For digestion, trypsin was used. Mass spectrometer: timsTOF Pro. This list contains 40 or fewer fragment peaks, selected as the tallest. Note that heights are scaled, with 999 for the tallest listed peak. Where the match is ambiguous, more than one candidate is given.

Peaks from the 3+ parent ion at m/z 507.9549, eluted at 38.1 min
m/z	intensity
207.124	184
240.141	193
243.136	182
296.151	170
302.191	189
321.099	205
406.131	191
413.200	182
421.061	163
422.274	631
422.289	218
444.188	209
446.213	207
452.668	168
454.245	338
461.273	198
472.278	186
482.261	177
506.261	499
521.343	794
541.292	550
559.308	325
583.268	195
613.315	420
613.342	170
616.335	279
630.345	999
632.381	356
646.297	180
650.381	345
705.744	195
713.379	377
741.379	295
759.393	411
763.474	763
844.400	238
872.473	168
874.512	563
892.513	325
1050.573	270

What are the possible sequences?
KELTSAELEVFKK - 0.99

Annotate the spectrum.
| m/z | ion |
|---|---|
| 243.14 | internal EL |
| 422.27 | y3 |
| 472.28 | b4 |
| 521.34 | y4 |
| 541.29 | b5-18 |
| 559.31 | b5 |
| 613.32 | b6-17 |
| 630.35 | b6 |
| 632.38 | y5-18 |
| 650.38 | y5 |
| 741.38 | b7-18 |
| 759.39 | b7 |
| 763.47 | y6 |
| 872.47 | b8 |
| 874.51 | y7-18 |
| 892.51 | y7 |
| 1050.57 | y9 |

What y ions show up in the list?
y3, y4, y5, y6, y7 and y9.

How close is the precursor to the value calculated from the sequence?
Calculated m/z: 507.9556; error: -1.4 ppm.

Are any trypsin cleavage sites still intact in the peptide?
Total missed: 2 (after K1 and K12).

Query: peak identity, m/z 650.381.
Peak at m/z 650.381, assigned y5: the last 5 residues (EVFKK), charge 1+.